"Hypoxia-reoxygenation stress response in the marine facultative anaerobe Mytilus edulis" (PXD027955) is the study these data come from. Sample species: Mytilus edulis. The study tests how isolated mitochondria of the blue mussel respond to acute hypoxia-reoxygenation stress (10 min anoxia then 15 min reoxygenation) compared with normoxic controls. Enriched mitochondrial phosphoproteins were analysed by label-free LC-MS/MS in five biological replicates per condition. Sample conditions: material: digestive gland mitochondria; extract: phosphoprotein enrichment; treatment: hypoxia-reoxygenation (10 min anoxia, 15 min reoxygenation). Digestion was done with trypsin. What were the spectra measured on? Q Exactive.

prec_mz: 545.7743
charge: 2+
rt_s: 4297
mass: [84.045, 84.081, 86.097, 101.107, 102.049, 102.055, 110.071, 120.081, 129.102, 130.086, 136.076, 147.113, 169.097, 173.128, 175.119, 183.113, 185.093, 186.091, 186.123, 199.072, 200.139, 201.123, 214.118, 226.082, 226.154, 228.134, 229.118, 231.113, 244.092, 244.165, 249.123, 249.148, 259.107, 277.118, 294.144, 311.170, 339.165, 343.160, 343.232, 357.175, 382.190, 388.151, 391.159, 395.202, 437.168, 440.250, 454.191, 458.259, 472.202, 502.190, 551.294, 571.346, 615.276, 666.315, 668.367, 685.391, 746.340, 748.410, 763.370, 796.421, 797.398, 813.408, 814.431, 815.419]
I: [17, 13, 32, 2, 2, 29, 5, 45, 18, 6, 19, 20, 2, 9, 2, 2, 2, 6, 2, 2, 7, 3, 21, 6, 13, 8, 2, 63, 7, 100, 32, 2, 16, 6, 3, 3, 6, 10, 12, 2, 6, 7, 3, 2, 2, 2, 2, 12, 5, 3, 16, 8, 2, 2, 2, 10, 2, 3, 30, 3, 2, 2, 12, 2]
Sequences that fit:
1. EFENIDVPK (99%)
PTMs: none; Formula: C49H75N11O17; Monoisotopic mass: 1089.5342 Da; Matched intensity: 69%; Bond coverage: 7 of 8; Species: Mytilus edulis
Peak labels: 244.165 y2; 120.081 F immonium; 86.097 L/I immonium; 249.123 a2; 102.055 a1; 147.113 y1; 129.102 y1-18; 84.045 E-18 immonium; 259.107 b2-18; 84.081 K-17 immonium; 226.154 y2-18; 814.431 y7; 458.259 y4; 343.232 y3; 343.160 internal-NID; 685.391 y6; 571.346 y5; 228.134 internal-NI; 244.092 internal-EN; 388.151 b3-18; 200.139 internal-NI-28; 277.118 b2; 130.086 y1-17; 226.082 internal-EN-18; 339.165 internal-ENI-18; 472.202 internal-ENID; 391.159 internal-FEN; 201.123 internal-ID-28; 502.190 b4-18; 796.421 y7-18; 615.276 b5-18; 440.250 y4-18; 357.175 internal-ENI; 101.107 K immonium; 668.367 y6-17; 229.118 internal-ID; 797.398 y7-17